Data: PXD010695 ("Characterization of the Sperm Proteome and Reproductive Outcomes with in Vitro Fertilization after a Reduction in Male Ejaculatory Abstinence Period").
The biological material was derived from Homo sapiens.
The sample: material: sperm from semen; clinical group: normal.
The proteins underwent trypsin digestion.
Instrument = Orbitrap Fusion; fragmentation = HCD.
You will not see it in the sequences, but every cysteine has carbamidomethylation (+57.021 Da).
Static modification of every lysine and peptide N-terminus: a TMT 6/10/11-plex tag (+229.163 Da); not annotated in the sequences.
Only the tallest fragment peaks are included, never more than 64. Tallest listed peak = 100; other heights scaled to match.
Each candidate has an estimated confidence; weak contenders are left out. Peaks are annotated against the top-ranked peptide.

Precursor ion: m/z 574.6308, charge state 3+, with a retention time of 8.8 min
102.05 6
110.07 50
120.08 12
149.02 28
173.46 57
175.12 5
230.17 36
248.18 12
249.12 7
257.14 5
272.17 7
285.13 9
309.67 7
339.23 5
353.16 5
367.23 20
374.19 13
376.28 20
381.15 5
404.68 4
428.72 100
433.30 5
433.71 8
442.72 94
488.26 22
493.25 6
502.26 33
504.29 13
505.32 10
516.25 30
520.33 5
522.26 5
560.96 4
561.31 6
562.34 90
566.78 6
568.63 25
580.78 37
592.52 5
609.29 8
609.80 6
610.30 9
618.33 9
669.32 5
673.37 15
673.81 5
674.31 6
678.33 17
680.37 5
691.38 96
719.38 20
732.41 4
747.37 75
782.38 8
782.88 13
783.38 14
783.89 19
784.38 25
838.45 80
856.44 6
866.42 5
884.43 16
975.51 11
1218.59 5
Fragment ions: y1 +K 376.28, y2 +E 505.32, y3 +G 562.34, y4 +E 691.38, y5 +F 838.45, y6 +H 975.51, y6²⁺ 488.26, y9 +GGE 1218.59, y9²⁺ 609.80, y10²⁺ +H 678.33, b1 +H 367.23, b2 +H 504.29, b3 +G 561.31, b4 +G 618.33, b4²⁺ 309.67, b5 +E 747.37, b5²⁺ 374.19, b6 +H 884.43, b6²⁺ 442.72, b7²⁺ +F 516.25, b8²⁺ +E 580.78, b9²⁺ +G 609.29, b10²⁺ +E 673.81, y4-H2O 673.37, y10-H2O²⁺ 669.32, b6-H2O 866.42, b6-H2O²⁺ 433.71, a1 339.23, a5 719.38, a6 856.44, parent-H2O³⁺ 568.63, HF-CO internal 257.14, HF internal 285.13, HGGE internal 381.15, immonium E 102.05, immonium H 110.07, immonium F 120.08, tag ion 230.17, y9²⁺ 13C 610.30, b10²⁺ 13C 674.31
Best match: HHGGEHFEGEK
Reliability: almost certain
Close rivals: none
PTMs: only the fixed ones
Formula: C70[13C]8H114N20[15N]2O22
Calculated monoisotopic mass: 1720.8687 Da
Error: +1.1 ppm
Explained intensity: 70%
Backbone bonds with an ion: 10 of 10
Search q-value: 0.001
Protein: Carboxypeptidase B (CPB1, P15086)
Precursor neutral mass: 1720.871 Da
Cleavage: one end was not made by the enzyme
Order not fixed by the main ion series: none